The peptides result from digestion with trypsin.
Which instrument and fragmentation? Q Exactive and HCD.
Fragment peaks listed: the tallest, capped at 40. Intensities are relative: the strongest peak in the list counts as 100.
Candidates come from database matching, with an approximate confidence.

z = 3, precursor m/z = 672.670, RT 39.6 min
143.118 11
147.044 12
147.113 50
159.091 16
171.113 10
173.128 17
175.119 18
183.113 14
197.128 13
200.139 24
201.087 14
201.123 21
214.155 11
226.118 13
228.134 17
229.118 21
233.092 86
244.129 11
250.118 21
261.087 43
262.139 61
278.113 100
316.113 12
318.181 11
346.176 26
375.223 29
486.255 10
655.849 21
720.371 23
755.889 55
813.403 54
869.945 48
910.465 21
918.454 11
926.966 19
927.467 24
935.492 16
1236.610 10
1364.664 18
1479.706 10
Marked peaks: {"y(1) +K": 147.113, "y(2) +D": 262.139, "y(3) +L": 375.223, "y(7)": 910.465, "y(10)++ +MLR": 655.849, "y(11)++ +E": 720.371, "y(12)++ +A": 755.889, "y(14)++ +LD": 869.945, "y(15)++ +N": 926.966, "b(2) +YN": 278.113, "y(2)-H2O": 244.129, "y(4)-NH3": 486.255, "y(15)-NH3++": 918.454, "b(2)-NH3": 261.087, "a(2)": 250.118, "int NL-CO": 200.139, "int AE": 201.087, "int LD-CO": 201.123, "int NL": 228.134, "int LD": 229.118, "int DAE": 316.113, "y(15)++ isotope": 927.467}
Candidates: {"YNLDAEMLRPYFQLDK": 0.99}
Molecular formula: C92H138N22O27S; Calculated mass: 2014.9822 Da; Bonds covered: 9 of 15